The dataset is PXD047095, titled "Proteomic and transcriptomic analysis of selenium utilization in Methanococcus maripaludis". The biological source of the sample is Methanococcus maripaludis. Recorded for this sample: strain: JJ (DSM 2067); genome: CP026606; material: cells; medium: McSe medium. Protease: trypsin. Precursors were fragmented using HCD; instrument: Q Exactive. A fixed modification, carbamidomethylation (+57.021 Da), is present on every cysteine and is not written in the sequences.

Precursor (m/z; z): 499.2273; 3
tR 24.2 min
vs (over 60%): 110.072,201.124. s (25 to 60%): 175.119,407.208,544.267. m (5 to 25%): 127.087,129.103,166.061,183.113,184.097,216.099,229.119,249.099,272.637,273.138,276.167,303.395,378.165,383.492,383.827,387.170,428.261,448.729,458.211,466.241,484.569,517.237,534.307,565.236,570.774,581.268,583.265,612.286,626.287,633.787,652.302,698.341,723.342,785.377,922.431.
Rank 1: [+27.9949]-HEQAAAHAADGYAR - 80%
Measured neutral mass: 1494.660 Da
Identified fragments:
110.072  immonium H
166.061  b1
175.119  y1
378.165  b7-H2O²⁺
387.170  b7²⁺
458.211  b9²⁺
466.241  y4
565.236  b5
581.268  y5
652.302  y6
723.342  y7